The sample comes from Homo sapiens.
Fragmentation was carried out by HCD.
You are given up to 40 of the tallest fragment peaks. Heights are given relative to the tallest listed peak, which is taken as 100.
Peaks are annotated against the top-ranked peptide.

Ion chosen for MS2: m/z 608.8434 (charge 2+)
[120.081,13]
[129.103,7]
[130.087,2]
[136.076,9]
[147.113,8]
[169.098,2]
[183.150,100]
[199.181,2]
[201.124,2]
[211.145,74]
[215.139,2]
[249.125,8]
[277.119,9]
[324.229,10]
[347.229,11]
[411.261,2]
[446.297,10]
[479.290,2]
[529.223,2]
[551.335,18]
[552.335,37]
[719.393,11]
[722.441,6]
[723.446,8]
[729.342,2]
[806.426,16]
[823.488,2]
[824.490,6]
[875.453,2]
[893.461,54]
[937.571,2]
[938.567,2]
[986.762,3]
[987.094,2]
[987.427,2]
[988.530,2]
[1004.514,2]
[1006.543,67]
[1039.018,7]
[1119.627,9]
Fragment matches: y1 (147.113) | y3 (347.229) | y4 (446.297) | y7 (719.393) | y8 (806.426) | y9 (893.461) | y10 (1006.543) | y11 (1119.627) | b2 (211.145) | b3 (324.229) | b4 (411.261) | y1-18 (129.103) | y1-17 (130.087) | y9-18 (875.453) | y10-18 (988.530) | a2 (183.150) | internal IS (201.124)
Ranked matches: {"PIISSGSEVSLK": "99%"}
Calculated monoisotopic mass: 1215.6711 Da
Precursor error: +1.0 ppm
Intensity explained: 72%
Backbone bonds with an ion: 8 of 11
Residues the ladder does not order: G6-E8, S10-L11